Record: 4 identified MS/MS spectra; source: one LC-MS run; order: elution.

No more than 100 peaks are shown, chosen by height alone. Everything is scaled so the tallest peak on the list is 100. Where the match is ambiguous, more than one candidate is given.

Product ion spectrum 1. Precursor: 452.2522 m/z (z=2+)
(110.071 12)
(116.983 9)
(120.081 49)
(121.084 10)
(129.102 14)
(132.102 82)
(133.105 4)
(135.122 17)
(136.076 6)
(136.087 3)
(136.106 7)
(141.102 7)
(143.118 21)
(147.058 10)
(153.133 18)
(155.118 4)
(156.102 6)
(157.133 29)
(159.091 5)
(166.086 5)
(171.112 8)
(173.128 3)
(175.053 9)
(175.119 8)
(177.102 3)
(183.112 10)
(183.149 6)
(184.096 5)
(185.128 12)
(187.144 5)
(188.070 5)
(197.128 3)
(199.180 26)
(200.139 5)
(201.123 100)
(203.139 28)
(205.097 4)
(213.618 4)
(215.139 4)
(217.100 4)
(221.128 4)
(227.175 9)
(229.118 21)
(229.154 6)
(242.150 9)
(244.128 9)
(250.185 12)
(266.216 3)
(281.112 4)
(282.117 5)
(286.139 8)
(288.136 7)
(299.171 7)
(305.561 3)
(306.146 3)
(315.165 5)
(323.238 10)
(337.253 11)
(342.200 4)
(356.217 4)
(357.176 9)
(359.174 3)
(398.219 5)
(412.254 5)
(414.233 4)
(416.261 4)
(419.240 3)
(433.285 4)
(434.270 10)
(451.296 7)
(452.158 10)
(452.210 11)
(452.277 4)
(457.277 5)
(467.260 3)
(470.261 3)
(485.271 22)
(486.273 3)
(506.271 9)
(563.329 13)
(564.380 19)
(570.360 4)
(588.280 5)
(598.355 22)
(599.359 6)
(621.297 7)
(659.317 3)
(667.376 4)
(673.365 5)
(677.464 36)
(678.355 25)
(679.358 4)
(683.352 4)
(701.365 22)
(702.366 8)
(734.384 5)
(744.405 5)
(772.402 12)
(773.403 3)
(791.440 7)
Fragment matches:
132.102 → y(1)
203.139 → y(2)
244.128 → b(2)
414.233 → b(4)
701.365 → b(7)
772.402 → b(8)
185.128 → y(2)-H2O
683.352 → b(7)-H2O
673.365 → a(7)
744.405 → a(8)
133.105 → y(1) isotope
702.366 → b(7) isotope
773.403 → b(8) isotope
Call: KDGLVGMAI (0.95)

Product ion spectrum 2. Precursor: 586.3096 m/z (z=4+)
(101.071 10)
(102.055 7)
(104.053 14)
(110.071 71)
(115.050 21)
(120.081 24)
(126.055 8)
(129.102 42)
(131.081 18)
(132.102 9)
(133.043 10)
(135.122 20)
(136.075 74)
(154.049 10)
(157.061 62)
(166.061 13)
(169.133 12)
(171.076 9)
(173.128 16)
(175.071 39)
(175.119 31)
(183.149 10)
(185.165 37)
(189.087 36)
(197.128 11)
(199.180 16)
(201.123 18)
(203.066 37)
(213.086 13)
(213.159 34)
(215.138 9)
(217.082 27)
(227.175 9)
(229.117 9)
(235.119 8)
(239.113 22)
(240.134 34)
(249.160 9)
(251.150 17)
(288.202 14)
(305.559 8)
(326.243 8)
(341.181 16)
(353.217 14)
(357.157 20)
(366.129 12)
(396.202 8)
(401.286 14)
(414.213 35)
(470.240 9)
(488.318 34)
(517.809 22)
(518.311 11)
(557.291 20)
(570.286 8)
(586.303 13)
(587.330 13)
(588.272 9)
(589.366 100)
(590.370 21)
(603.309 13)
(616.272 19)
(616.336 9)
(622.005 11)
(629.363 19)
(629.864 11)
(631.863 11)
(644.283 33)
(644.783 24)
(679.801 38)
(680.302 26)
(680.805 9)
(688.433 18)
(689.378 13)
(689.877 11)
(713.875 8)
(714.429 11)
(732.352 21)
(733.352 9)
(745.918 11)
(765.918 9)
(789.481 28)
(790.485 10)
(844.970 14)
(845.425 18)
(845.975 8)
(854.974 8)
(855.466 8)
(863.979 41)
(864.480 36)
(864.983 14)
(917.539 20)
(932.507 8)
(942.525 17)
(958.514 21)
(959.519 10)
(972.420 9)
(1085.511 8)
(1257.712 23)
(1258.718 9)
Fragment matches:
175.119 → y(1)
288.202 → y(2)
401.286 → y(3)
488.318 → y(4)
589.366 → y(5)
688.433 → y(6)
789.481 → y(7)
917.539 → y(8)
1257.712 → y(11)
629.363 → y(11)²⁺
765.918 → y(13)²⁺
863.979 → y(15)²⁺
932.507 → y(16)²⁺
622.005 → y(16)³⁺
203.066 → b(2)
366.129 → b(3)
616.272 → b(5)
972.420 → b(8)
1085.511 → b(9)
854.974 → y(15)-H2O²⁺
175.071 → a(2)
588.272 → a(5)
341.181 → internal-PDK
357.157 → internal-PVC[+57.0215]
414.213 → internal-YIH
470.240 → internal-PVC[+57.0215]L
570.286 → internal-PDKQT
101.071 → Q immonium
110.071 → H immonium
133.043 → C(cam) immonium
136.075 → Y immonium
590.370 → y(5) isotope
629.864 → y(11)²⁺ isotope
790.485 → y(7) isotope
864.480 → y(15)²⁺ isotope
864.983 → y(15)²⁺ 2nd isotope
1258.718 → y(11) isotope
Call: SDYIHPVC[+57.0215]LPDKQTVTSLLR (0.99)

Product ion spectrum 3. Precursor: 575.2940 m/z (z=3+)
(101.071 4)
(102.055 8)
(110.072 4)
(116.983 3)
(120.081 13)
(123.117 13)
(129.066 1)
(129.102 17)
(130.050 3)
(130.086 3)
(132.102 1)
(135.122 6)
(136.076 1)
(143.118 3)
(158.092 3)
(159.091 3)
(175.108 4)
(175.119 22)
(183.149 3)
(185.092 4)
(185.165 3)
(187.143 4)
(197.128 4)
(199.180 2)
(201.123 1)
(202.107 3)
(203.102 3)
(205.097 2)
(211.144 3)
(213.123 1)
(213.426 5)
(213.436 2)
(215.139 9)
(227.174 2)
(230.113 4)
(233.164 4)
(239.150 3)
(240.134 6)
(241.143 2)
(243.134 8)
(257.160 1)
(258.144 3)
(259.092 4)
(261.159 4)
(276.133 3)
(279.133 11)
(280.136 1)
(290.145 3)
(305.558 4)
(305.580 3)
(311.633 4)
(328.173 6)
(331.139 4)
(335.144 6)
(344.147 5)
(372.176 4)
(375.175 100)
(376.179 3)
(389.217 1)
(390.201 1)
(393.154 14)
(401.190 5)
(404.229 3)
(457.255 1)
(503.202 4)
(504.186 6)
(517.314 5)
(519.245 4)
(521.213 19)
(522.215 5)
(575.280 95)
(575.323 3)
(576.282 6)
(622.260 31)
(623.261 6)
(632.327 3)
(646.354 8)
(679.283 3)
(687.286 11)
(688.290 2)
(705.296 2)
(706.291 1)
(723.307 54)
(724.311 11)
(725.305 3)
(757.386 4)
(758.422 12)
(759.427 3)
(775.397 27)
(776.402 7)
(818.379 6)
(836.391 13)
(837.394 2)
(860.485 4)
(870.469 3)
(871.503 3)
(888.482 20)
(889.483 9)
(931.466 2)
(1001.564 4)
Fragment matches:
175.119 → y(1)
290.145 → y(2)
393.154 → y(3)
521.213 → y(4)
622.260 → y(5)
311.633 → y(5)²⁺
723.307 → y(6)
836.391 → y(7)
257.160 → b(2)
404.229 → b(3)
517.314 → b(4)
646.354 → b(5)
775.397 → b(6)
888.482 → b(7)
1001.564 → b(8)
158.092 → y(1)-NH3
503.202 → y(4)-H2O
504.186 → y(4)-NH3
705.296 → y(6)-H2O
818.379 → y(7)-H2O
931.466 → y(8)-H2O
239.150 → b(2)-H2O
240.134 → b(2)-NH3
120.081 → b(2)-H2O²⁺
757.386 → b(6)-H2O
870.469 → b(7)-H2O
860.485 → a(7)
175.108 → internal-TT-CO
185.092 → internal-TT-H2O
187.143 → internal-LT-CO
197.128 → internal-LT-H2O
199.180 → internal-LL-CO
203.102 → internal-TT
215.139 → internal-LT
227.174 → internal-LL
230.113 → internal-TQ
233.164 → internal-FL-CO
243.134 → internal-LE
259.092 → internal-EE
261.159 → internal-FL
276.133 → internal-QF
372.176 → internal-LEE
389.217 → internal-QFL
390.201 → internal-FLE
519.245 → internal-FLEE
101.071 → Q immonium
102.055 → E immonium
522.215 → y(4) isotope
623.261 → y(5) isotope
724.311 → y(6) isotope
776.402 → b(6) isotope
837.394 → y(7) isotope
889.483 → b(7) isotope
Call: KQFLEELLTTQCDR (0.99)

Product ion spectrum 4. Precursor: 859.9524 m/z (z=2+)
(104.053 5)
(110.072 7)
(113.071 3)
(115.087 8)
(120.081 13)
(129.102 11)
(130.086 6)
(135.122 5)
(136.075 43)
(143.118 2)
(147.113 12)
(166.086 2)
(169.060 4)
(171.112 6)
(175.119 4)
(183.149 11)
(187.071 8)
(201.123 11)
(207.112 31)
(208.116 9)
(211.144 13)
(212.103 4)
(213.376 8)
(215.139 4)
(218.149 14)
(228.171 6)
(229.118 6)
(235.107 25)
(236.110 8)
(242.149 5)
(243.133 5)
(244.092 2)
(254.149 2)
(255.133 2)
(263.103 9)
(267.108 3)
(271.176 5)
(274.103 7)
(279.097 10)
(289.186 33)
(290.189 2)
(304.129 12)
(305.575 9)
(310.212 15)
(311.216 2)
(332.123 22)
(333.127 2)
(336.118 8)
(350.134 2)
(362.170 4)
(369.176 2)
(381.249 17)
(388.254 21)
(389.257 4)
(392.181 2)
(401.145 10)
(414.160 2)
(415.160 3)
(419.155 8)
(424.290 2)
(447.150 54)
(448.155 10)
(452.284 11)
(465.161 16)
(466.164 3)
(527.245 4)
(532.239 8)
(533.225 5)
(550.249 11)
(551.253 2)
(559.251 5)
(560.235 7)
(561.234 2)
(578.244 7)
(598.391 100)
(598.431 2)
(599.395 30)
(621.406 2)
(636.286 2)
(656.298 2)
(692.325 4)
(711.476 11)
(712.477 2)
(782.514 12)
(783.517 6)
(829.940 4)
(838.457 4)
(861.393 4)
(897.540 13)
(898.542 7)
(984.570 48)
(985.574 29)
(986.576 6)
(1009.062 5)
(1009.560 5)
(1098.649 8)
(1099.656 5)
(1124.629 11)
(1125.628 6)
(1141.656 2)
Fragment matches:
147.113 → y(1)
218.149 → y(2)
289.186 → y(3)
388.254 → y(4)
598.391 → y(6)
711.476 → y(7)
782.514 → y(8)
897.540 → y(9)
984.570 → y(10)
1141.656 → y(11)
187.071 → b(2)
350.134 → b(3)
465.161 → b(4)
578.244 → b(5)
129.102 → y(1)-H2O
130.086 → y(1)-NH3
201.123 → y(2)-NH3
271.176 → y(3)-H2O
1124.629 → y(11)-NH3
169.060 → b(2)-H2O
332.123 → b(3)-H2O
447.150 → b(4)-H2O
560.235 → b(5)-H2O
550.249 → a(5)
143.118 → internal-VA-CO
171.112 → internal-VA
183.149 → internal-IP-CO
211.144 → internal-IP
229.118 → internal-DL
242.149 → internal-VAA
274.103 → internal-SDA
279.097 → internal-YD
310.212 → internal-PIV
336.118 → internal-GYD
381.249 → internal-PIVA
392.181 → internal-YDL
452.284 → internal-PIVAA
136.075 → Y immonium
290.189 → y(3) isotope
311.216 → internal-PIV isotope
333.127 → b(3)-H2O isotope
389.257 → y(4) isotope
448.155 → b(4)-H2O isotope
466.164 → b(4) isotope
551.253 → a(5) isotope
561.234 → b(5)-H2O isotope
599.395 → y(6) isotope
712.477 → y(7) isotope
783.517 → y(8) isotope
898.542 → y(9) isotope
985.574 → y(10) isotope
986.576 → y(10) 2nd isotope
1125.628 → y(11)-NH3 isotope
Call: EGYDLR[+0.9840]SDAIPIVAAK (0.90)

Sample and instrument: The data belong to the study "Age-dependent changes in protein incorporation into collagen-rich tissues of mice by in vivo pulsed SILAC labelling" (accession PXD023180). Origin (species): Mus musculus. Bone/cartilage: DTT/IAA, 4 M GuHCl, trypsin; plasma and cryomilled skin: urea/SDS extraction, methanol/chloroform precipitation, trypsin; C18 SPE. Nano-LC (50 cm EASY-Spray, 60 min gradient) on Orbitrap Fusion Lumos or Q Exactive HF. Experimental condition: treatment: pulsed SILAC heavy lysine diet. Proteolysis: trypsin. Fragment ions were generated by HCD.